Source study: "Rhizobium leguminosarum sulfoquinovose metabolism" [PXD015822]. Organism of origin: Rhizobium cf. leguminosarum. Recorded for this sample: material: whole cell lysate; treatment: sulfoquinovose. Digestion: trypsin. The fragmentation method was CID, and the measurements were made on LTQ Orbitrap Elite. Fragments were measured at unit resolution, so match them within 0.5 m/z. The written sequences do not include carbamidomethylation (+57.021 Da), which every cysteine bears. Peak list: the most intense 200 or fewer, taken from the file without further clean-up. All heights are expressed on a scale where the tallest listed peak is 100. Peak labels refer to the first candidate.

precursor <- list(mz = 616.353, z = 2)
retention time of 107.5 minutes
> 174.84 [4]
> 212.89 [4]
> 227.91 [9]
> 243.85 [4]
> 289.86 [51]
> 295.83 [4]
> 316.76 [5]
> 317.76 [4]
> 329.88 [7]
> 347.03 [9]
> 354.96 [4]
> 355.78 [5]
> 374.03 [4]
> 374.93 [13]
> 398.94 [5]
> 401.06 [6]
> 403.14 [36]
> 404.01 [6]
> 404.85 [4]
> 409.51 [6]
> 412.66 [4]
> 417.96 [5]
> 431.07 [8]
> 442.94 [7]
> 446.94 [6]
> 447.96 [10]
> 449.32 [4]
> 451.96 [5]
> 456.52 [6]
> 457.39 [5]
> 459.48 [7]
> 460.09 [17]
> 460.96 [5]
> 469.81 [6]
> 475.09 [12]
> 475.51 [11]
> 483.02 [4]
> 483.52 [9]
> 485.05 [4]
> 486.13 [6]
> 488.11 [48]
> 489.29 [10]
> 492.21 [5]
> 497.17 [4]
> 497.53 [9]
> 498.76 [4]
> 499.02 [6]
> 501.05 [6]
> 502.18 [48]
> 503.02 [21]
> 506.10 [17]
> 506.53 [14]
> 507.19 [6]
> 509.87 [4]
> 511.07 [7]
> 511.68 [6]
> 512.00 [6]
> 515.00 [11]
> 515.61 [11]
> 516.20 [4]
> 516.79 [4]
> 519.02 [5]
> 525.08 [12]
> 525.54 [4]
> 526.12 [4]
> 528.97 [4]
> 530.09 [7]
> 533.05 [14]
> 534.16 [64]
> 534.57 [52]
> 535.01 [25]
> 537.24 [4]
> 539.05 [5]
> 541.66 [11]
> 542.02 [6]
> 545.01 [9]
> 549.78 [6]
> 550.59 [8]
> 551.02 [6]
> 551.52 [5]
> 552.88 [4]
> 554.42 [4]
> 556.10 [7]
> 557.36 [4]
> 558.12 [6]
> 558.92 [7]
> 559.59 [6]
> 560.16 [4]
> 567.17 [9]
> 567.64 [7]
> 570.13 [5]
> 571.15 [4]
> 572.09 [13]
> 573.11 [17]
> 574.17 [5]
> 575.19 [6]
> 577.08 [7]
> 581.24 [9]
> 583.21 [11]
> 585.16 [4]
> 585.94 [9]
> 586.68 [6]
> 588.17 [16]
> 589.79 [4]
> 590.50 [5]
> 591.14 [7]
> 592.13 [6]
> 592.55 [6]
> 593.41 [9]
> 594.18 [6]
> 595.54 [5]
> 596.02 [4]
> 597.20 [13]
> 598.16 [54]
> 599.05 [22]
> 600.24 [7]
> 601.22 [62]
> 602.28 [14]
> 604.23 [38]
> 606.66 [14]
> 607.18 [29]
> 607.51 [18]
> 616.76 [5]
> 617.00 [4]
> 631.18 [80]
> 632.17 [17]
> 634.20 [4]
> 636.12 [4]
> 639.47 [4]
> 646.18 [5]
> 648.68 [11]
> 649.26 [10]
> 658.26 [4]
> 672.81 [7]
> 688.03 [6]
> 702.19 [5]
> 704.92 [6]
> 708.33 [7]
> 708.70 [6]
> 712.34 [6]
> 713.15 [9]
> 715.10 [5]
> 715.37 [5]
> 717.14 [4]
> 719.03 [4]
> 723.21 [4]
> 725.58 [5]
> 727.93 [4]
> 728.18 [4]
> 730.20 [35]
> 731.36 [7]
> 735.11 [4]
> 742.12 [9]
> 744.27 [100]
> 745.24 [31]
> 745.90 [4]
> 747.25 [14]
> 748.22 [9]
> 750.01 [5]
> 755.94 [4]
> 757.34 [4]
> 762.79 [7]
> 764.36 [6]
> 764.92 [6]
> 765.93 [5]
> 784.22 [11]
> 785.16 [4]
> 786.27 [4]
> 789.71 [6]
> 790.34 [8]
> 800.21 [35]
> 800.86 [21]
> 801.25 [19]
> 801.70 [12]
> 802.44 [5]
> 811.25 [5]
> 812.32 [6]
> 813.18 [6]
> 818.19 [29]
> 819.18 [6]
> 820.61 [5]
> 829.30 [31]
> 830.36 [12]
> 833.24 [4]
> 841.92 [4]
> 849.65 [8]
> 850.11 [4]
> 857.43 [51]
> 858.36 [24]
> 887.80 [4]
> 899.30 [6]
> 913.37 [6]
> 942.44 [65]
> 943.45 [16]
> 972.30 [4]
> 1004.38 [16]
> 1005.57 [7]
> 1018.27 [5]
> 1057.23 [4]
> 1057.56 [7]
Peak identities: 227.91 -> b3, 289.86 -> y2, 347.03 -> a4, 374.93 -> b4, 403.14 -> y3, 404.01 -> y3 13C, 488.11 -> b5, 489.29 -> b5 13C, 502.18 -> y4, 503.02 -> y4 13C, 583.21 -> b6-H2O, 601.22 -> b6, 602.28 -> b6 13C, 607.18 -> prec-H2O 2+, 631.18 -> y5, 632.17 -> y5 13C, 730.20 -> b7, 731.36 -> b7 13C, 744.27 -> y6, 745.24 -> y6 13C, 829.30 -> b8, 830.36 -> b8 13C, 857.43 -> y7, 858.36 -> y7 13C, 942.44 -> b9, 943.45 -> b9 13C, 1004.38 -> y8, 1005.57 -> y8 13C
Possible sequences:
* GGLFLLEVLDR [0.50]
* GGIFLLEVLDR [0.50]